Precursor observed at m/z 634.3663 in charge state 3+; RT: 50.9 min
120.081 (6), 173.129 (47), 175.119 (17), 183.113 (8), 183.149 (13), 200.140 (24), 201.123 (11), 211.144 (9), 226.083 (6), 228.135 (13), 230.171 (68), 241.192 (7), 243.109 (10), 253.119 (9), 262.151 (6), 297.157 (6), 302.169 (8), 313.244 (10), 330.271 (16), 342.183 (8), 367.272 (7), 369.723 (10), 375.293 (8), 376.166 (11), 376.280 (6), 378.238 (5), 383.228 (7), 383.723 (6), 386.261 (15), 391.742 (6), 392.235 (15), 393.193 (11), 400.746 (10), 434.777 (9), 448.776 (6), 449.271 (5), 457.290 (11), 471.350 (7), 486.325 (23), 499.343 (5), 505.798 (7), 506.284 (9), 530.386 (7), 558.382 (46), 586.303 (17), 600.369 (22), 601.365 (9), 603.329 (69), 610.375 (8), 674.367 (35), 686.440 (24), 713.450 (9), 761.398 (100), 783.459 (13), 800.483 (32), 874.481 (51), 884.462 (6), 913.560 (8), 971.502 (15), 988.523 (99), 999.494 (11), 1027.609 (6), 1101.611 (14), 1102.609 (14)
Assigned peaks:
761.398,y7
988.523,y9
603.329,y5
230.171,cleaved tag
874.481,y8
173.129,a2
558.382,b3
674.367,y6
800.483,b5
686.440,b4
200.140,int. NI-CO
486.325,int. K(tmt)Q
600.369,int. K(tmt)QN
586.303,y5-NH3
175.119,y1
971.502,y9-NH3
392.235,b5-NH3++
1102.609,y10 isotope
1101.611,y10
228.135,int. NI
783.459,b5-NH3
183.149,int. PI-CO
457.290,b6++
393.193,y3
376.166,y3-NH3
201.123,b2
243.109,int. QN
400.746,b5++
713.450,int. LK(tmt)QN
211.144,int. PI
342.183,int. PIM
302.169,y5++
183.113,b2-H2O
913.560,b6
471.350,int. LK(tmt)
505.798,b7-NH3++
530.386,a3
1027.609,b7
391.742,b5-H2O++
448.776,b6-NH3++
262.151,y2
Possible sequences: {"SLK(tmt)QNINLSAPIMSR": "99%"}
Formula: C79[13C]4H146N23[15N]O24S | Precursor mass error: +0.2 ppm | Share of listed intensity explained: 83% | Bonds covered: 12 of 14 | Protein: DNA replication licensing factor MCM6 (MCM6, Q14566) | Measured neutral mass: 1900.077 Da | Order not shown by the fragments: S1-L2, P11-I12

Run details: Derived from Homo sapiens. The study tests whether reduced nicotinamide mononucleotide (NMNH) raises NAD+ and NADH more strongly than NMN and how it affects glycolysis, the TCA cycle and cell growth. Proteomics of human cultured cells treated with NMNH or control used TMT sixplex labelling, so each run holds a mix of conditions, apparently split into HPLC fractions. Sample details: material: cultured cells. The digestion used trypsin. Which instrument and fragmentation? Orbitrap Fusion Lumos and HCD.